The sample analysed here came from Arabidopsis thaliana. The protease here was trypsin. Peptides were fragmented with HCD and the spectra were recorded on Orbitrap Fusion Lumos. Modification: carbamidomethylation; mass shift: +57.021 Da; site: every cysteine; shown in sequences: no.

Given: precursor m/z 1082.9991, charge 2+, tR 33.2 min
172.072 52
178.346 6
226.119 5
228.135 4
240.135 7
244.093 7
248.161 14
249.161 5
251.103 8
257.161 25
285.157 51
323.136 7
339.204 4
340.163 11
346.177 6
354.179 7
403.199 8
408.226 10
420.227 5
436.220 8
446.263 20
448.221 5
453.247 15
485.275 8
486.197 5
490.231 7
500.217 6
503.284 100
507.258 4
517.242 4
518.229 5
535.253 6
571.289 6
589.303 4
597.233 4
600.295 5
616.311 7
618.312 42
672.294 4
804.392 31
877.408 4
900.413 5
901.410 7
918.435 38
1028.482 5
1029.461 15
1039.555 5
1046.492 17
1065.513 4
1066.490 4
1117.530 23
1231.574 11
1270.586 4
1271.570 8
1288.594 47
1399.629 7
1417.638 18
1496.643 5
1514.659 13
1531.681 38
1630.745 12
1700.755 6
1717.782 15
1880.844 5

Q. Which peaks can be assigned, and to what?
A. 248.16 y2 +TK; 446.26 y4 +PT; 503.28 y5 +G; 618.31 y6 +D; 804.39 y7 +W; 918.44 y8 +N; 1046.49 y9 +Q; 1117.53 y10 +A; 1231.57 y11 +N; 1288.59 y12 +G; 1417.64 y13 +E; 1531.68 y14 +N; 1630.75 y15 +V; 1717.78 y16 +S; 1880.84 y17 +Y; 172.07 b2 +GN; 285.16 b3 +I; 448.22 b4 +Y; 535.25 b5 +S; 877.41 b8 +VNE; 485.28 y5-H2O; 600.30 y6-H2O; 901.41 y8-NH3; 1028.48 y9-H2O; 1029.46 y9-NH3; 1270.59 y12-H2O; 1271.57 y12-NH3; 1399.63 y13-H2O; 1514.66 y14-NH3; 1700.76 y16-NH3; 517.24 b5-H2O; 518.23 b5-NH3; 616.31 b6-H2O; 257.16 a3; 420.23 a4; 507.26 a5; 228.14 NI internal; 244.09 NE internal; 251.10 YS internal

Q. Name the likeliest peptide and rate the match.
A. GNIYSVNEGNAQNWDGPTTK
Confidence: 0.99

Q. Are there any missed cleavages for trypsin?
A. Missed sites: 0.

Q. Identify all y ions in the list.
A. y2, y4, y5, y6, y7, y8, y9, y10, y11, y12, y13, y14, y15, y16 and y17.

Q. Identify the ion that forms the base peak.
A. The peak at m/z 503.284 is the ion y5, which here means the last 5 residues (GPTTK), charge 1+.

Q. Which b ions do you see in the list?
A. b2, b3, b4, b5 and b8.